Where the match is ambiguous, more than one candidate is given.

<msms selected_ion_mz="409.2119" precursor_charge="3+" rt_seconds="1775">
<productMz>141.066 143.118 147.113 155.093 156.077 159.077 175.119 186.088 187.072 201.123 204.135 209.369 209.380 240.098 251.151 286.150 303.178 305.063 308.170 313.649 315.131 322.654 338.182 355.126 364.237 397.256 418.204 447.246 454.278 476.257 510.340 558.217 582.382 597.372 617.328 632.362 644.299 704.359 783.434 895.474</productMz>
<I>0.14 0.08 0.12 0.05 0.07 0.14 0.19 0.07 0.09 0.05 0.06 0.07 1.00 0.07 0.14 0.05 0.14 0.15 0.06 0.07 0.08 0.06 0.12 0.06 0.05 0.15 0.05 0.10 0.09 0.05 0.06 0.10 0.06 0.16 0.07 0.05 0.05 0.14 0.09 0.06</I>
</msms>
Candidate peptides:
- [Carbamidomethyl]-AGEQDASIHLK (prob. 0.70)
Observed mass: 1224.614 Da
Ion assignments: 147.11 y1+; 186.09 b2+; 315.13 b3+; 338.18 int(SIH); 364.24 int(IHL); 397.26 y3+; 447.25 y8-H2O++; 510.34 y4+; 558.22 b5+; 597.37 y5+; 783.43 y7+

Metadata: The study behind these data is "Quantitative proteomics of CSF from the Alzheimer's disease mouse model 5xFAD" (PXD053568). Organism(s): Mus musculus. The sample: material: cerebrospinal fluid. Protein digestion was performed with trypsin. Instrument and fragmentation method: Q Exactive HF, HCD.